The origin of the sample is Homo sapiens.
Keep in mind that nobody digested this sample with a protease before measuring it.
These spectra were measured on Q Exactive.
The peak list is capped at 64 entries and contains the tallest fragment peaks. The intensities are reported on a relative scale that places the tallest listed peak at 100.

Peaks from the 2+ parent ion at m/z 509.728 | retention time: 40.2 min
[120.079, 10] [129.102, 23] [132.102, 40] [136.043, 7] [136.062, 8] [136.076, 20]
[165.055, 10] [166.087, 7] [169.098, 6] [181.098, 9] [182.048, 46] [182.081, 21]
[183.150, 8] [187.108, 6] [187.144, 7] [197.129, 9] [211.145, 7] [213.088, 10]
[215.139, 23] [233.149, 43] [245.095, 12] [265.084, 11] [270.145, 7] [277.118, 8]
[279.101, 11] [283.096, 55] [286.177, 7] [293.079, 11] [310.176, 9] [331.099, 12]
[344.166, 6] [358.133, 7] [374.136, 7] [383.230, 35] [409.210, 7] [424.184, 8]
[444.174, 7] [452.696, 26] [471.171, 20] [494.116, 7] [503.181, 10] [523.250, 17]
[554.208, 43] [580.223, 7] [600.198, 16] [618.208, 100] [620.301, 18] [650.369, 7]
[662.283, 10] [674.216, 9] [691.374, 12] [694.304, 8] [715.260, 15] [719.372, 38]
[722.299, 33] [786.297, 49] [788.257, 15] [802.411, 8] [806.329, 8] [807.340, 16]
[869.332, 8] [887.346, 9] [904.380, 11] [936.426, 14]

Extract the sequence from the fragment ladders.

In neutral form, the 2+ precursor at m/z 509.728 has a mass of 1017.441 Da.

b series, read from the N-terminus, beginning at a proton (1.007):
b2 245.095: +244.088 = maybe D + E, or M(+15.99) + P; order not shown
b3 374.136: +129.041 = E
b4 503.181: +129.045 = E
b5 618.208: +115.027 = D
b6 715.260: +97.052 = P
b7 786.297: +71.037 = A
b8 887.346: +101.049 = T
From the last b ion up to MH+ less water: 113.09 = L/I

These singly charged ions give only part of the sequence: <244.088>EEDPATL. L = Leu or Ile.

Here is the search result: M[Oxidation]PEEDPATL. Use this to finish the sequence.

244.088 Da is M[Oxidation]P, whose residues add up to 244.088.
Whole peptide: calculated 1017.432 Da, measured 1017.441.

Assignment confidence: firm, 98%
Fragment ions: 132.102 is y1+, 233.149 is y2+, 245.095 is b2+, 374.136 is b3+, 503.181 is b4+, 618.208 is b5+, 715.260 is b6+, 786.297 is b7+, 887.346 is b8+, 215.139 is y2-H2O+, 286.177 is y3-H2O+, 383.230 is y4-H2O+, 181.098 is b2-CH4SO+, 554.208 is b5-CH4SO+, 600.198 is b5-H2O+, 722.299 is b7-CH4SO+, 869.332 is b8-H2O+, 270.145 is internal-PAT, 471.171 is internal-PEED